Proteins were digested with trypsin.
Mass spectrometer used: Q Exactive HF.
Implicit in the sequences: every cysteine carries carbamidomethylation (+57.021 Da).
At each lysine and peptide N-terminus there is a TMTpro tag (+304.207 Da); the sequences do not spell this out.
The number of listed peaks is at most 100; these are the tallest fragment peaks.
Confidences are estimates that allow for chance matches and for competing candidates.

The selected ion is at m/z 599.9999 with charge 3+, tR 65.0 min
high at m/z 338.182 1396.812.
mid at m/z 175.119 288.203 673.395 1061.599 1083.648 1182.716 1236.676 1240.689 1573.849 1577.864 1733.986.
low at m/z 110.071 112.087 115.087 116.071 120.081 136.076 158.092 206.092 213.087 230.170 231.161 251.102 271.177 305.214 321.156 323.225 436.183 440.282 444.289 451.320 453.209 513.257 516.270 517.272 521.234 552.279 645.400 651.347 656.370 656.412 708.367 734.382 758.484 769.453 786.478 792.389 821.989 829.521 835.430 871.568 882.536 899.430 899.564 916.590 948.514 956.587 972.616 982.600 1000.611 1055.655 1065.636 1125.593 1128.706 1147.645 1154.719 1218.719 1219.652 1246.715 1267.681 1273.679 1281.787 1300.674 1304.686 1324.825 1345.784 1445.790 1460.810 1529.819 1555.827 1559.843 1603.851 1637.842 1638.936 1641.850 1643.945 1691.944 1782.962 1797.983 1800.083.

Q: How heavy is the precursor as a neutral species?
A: A neutral mass of 1796.978 Da follows from (m/z − 1.00728) × 3.

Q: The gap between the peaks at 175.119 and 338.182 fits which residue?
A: They sit 163.063 apart, and that matches tyrosine (Y) (residue mass 163.063).

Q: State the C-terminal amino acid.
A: Arginine (R).

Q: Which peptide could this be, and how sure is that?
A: RPDLLTM(ox)VVDYR
Chance of being right: 99%

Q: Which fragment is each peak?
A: {"112.087": "Imm-R-NH3", "136.076": "Imm-Y", "158.092": "y1-NH3", "175.119": "y1", "231.161": "b1^2", "271.177": "b2-NH3^2", "305.214": "cleaved tag", "321.156": "y2-NH3", "338.182": "y2", "436.183": "y3-NH3", "453.209": "y3", "552.279": "y4", "645.400": "a3", "651.347": "y5", "656.370": "b3-NH3", "673.395": "b3", "734.382": "y6-CH4SO", "758.484": "a4", "769.453": "b4-NH3", "786.478": "b4", "835.430": "y7-CH4SO", "871.568": "a5", "882.536": "b5-NH3", "899.430": "y7", "899.564": "b5", "948.514": "y8-CH4SO", "972.616": "a6", "982.600": "b6-H2O", "1000.611": "b6", "1061.599": "y9-CH4SO", "1083.648": "b7-CH4SO", "1125.593": "y9", "1147.645": "b7", "1182.716": "b8-CH4SO", "1218.719": "a8", "1246.715": "b8", "1273.679": "y11-CH4SO", "1281.787": "b9-CH4SO", "1345.784": "b9", "1396.812": "b10-CH4SO", "1460.810": "b10", "1797.983": "prec"}

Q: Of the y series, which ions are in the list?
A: y1, y2, y3, y4, y5, y7 and y9.

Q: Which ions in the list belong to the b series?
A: b1, b3, b4, b5, b6, b7, b8, b9 and b10.

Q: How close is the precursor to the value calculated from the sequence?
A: The deviation from the calculated m/z of 599.9999 is 0.0 ppm.

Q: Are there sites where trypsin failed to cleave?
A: It has none.